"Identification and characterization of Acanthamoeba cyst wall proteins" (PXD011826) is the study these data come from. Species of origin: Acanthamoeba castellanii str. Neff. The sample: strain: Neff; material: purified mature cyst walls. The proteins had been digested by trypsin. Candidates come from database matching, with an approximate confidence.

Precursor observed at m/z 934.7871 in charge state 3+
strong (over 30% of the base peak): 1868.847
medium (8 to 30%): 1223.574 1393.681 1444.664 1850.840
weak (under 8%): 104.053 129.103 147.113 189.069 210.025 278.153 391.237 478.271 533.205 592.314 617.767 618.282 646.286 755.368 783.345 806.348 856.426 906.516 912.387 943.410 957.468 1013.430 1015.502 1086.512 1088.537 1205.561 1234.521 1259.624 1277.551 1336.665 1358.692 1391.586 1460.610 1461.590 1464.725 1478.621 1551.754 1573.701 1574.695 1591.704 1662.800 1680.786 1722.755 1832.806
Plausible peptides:
#1 TLFQPSFLGM(ox)EAAGIHETTYNSIMK (high)
Mods: oxidation on M10
Calculated monoisotopic mass: 2801.3404 Da
Error: -0.3 ppm
Share of listed intensity explained: 68%
Bonds covered: 14 of 24
Measured neutral mass: 2801.339 Da
Ion assignments:
- 147.113: y1
- 278.153: y2
- 391.237: y3
- 478.271: y4
- 592.314: y5
- 755.368: y6
- 856.426: y7
- 957.468: y8
- 1086.512: y9
- 1223.574: y10
- 1336.665: y11
- 1393.681: y12
- 1464.725: y13
- 1868.847: y17
- 129.103: y1-H2O
- 1205.561: y10-H2O
- 1850.840: y17-H2O
- 1015.502: b19-H2O++
- 104.053: immonium M